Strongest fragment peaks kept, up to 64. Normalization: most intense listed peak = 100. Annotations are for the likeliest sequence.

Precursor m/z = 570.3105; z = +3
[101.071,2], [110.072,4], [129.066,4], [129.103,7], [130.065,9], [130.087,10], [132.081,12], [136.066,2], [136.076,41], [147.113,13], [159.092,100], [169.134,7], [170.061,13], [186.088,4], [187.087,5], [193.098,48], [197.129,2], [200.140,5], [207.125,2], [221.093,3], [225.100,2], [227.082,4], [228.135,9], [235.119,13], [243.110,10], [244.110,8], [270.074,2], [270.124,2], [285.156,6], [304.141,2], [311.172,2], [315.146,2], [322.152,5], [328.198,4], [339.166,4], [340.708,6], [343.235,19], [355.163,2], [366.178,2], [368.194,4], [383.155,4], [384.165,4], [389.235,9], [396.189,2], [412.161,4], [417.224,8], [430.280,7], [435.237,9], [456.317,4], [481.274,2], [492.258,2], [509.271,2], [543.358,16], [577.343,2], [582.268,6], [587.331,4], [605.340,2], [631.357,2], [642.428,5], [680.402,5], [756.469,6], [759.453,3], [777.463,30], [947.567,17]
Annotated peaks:
- 101.07: int. GA-CO
- 110.07: Imm-H
- 129.07: int. GA
- 129.10: y1-H2O
- 130.09: y1-NH3
- 136.08: Imm-Y
- 147.11: y1
- 159.09: Imm-W
- 169.13: int. PV-CO
- 186.09: int. AN
- 193.10: a2
- 197.13: int. PV
- 200.14: int. NL-CO
- 207.13: int. PH-CO
- 221.09: b2
- 225.10: int. HS
- 228.14: int. NL
- 235.12: int. PH
- 243.11: int. GAN
- 244.11: int. WG
- 285.16: int. NLG
- 304.14: int. PHS-H2O
- 315.15: int. WGA
- 322.15: int. PHS
- 340.71: y6^2+
- 343.24: y3
- 389.24: y7^2+
- 435.24: int. LPHS
- 456.32: y4
- 631.36: int. PHSLPV
- 680.40: y6
- 759.45: y7-H2O
- 777.46: y7
- 947.57: y9
Best candidate: GYWGANLGLPHSLPVK [99%]
Modified residues: none
Molecular formula: C81H121N21O20
Monoisotopic mass: 1707.9097 Da
Intensity explained: 74%
Bonds covered: 7 of 15
Species: Neurospora crassa

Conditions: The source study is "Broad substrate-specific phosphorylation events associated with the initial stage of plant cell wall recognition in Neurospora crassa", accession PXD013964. The sample analysed here came from Neurospora crassa. The protein sample was treated with trypsin for digestion. The measurements were made on Q Exactive.